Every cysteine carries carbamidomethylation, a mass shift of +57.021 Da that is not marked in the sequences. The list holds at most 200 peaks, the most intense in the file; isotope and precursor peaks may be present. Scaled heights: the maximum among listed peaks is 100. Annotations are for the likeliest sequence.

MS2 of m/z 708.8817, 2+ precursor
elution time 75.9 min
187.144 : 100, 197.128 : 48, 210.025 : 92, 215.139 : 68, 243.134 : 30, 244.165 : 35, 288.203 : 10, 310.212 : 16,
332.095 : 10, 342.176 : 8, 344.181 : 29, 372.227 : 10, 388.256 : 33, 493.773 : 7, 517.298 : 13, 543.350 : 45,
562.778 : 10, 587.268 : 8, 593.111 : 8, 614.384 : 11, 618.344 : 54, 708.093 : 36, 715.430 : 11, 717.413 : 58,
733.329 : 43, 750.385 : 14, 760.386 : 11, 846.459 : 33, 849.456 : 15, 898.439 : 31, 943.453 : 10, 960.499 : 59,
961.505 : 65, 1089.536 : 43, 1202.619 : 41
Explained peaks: 388.256 y3, 517.298 y4, 618.344 y5, 717.413 y6, 846.459 y7, 960.499 y8, 1089.536 y9, 1202.619 y10, 215.139 b2, 197.128 b2-H2O, 310.212 b3-H2O, 187.144 a2, 243.134 internal LE, 344.181 internal TLE, 961.505 y8 isotope
Candidate peptides:
#1 ITLENEVTELQK, probability 0.99
Elemental formula: C61H105N15O23; Theoretical neutral mass: 1415.7508 Da; Precursor mass error: -1.4 ppm; Explained intensity: 62%; Bond coverage: 8 of 11; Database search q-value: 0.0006; Protein: Leucine-rich repeat-containing protein DDB_G0290503 isoform X1 (LOC106569441, A0ABM3CUI0); Protein positions: 277-288; Neutral mass: 1415.749 Da; Termini: one end was not made by the enzyme

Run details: The specimen is from Salmo salar. Sample conditions: material: blood plasma. Digestion of the proteins employed trypsin. Spectra were acquired on Q Exactive.